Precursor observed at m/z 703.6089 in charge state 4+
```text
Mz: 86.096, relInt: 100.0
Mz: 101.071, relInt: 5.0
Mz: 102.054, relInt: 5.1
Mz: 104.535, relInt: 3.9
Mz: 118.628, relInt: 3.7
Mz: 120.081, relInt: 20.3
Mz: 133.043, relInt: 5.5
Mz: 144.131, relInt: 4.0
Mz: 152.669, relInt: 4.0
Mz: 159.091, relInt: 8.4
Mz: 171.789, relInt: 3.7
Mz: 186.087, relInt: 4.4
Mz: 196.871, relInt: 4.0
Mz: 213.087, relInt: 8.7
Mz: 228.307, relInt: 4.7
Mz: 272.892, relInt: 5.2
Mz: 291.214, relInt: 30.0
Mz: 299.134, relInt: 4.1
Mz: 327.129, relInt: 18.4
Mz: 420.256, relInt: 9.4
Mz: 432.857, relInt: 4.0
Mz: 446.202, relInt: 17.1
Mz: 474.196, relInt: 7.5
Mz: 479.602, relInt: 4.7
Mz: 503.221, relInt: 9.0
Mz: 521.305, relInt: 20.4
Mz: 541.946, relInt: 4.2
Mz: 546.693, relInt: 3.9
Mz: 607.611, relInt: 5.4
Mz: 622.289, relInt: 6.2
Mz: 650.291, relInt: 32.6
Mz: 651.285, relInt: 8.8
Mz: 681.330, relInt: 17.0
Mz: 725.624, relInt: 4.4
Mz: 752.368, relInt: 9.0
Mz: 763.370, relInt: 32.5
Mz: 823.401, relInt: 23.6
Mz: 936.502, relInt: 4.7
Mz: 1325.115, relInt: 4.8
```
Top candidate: [iTRAQ4plex]-DDQFLLDGQLLPDNFIAAC[Carbamidomethyl]TEK[iTRAQ4plex]
Match confidence: probable, 90%
Calculated mass: 2810.4040 Da; Error: +0.9 ppm; Matched intensity: 78%; Bonds covered: 10 of 21
Ions assigned: 291.214 -> y1; 420.256 -> y2; 521.305 -> y3; 681.330 -> y4; 752.368 -> y5; 823.401 -> y6; 936.502 -> y7; 503.221 -> b3; 650.291 -> b4; 763.370 -> b5; 622.289 -> a4; 186.087 -> internal GQ; 213.087 -> internal PD; 327.129 -> internal PDN; 474.196 -> internal PDNF; 86.096 -> immonium L/I; 101.071 -> immonium Q; 102.054 -> immonium E; 120.081 -> immonium F; 133.043 -> immonium C(cam)

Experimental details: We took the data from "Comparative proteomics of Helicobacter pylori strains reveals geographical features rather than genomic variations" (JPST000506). Sample details: organism: Helicobacter pylori. The enzyme used for digestion was trypsin.